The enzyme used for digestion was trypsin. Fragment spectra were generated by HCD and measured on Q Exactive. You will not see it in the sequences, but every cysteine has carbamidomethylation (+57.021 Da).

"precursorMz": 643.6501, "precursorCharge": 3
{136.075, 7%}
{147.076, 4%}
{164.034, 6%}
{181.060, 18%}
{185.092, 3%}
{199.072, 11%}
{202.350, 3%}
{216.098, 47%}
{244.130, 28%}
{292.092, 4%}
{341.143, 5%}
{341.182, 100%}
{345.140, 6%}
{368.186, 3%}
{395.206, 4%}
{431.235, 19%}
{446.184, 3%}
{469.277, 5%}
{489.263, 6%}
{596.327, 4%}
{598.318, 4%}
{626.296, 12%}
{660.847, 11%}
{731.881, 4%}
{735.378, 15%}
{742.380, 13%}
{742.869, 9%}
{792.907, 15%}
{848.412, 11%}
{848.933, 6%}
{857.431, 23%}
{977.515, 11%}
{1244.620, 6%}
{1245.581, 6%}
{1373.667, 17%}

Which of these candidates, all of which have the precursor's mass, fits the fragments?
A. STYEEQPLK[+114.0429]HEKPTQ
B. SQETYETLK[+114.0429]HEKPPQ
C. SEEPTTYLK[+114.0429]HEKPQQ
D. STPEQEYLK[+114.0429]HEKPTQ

(B)

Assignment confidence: confident, 99%
Peak identities:
Imm-Y: 136.075
y1: 147.076
b2-NH3: 199.072
b2: 216.098
y2: 244.130
y3: 341.182
b3: 345.140
int. HEK: 395.206
b4: 446.184
y4: 469.277
y7^2+: 489.263
y9^2+: 596.327
y5: 598.318
y10^2+: 660.847
y6: 735.378
y11^2+: 742.380
y12^2+: 792.907
y13-H2O^2+: 848.412
y13^2+: 857.431
y7: 977.515